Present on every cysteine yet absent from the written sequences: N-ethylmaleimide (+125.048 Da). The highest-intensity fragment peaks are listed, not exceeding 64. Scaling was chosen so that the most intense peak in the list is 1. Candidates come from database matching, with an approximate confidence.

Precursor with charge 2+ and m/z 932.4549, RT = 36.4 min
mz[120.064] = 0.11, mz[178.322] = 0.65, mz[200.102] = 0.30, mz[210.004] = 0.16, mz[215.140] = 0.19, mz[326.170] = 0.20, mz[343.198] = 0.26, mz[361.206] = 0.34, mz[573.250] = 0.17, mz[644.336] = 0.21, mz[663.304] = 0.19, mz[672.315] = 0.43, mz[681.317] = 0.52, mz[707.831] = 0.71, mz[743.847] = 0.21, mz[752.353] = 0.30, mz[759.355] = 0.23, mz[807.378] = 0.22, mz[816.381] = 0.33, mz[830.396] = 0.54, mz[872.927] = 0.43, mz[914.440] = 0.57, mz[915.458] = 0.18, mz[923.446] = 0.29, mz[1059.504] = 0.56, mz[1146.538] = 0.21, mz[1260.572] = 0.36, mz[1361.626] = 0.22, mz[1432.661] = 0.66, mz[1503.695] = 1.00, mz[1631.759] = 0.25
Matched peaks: 120.06 [y1], 361.21 [y3], 644.34 [b6], 759.36 [b7], 830.40 [b8], 1059.50 [b10], 1146.54 [b11], 1260.57 [b12], 1361.63 [b13], 681.32 [b13(2+)], 1432.66 [b14], 1503.70 [b15], 752.35 [b15(2+)], 1631.76 [b16], 816.38 [b16(2+)], 872.93 [b17(2+)], 215.14 [y2-H2O], 343.20 [y3-H2O], 915.46 [y9-H2O], 672.32 [b13-H2O(2+)], 707.83 [b14-H2O(2+)], 743.85 [b15-NH3(2+)], 807.38 [b16-H2O(2+)], 923.45 [parent-H2O(2+)], 200.10 [internal AQ]
Leading candidate: RLASTDDATQSNTAAQLT
Reliability: 99%
Precursor mass error: -0.9 ppm; Cleavages seen: 11 of 17; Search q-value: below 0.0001; Termini: one end was not made by the enzyme; Residues the ladder does not order: R1-D6, T9-Q10

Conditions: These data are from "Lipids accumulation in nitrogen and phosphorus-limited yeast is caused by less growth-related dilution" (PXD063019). Organisms in this study: Yarrowia lipolytica and Rhodotorula toruloides. Sample details: strain: IFO0880; material: cells; method: label-free data-dependent acquisition, Orbitrap Fusion Lumos. The enzyme used for digestion was trypsin. The peptide ions were fragmented by HCD.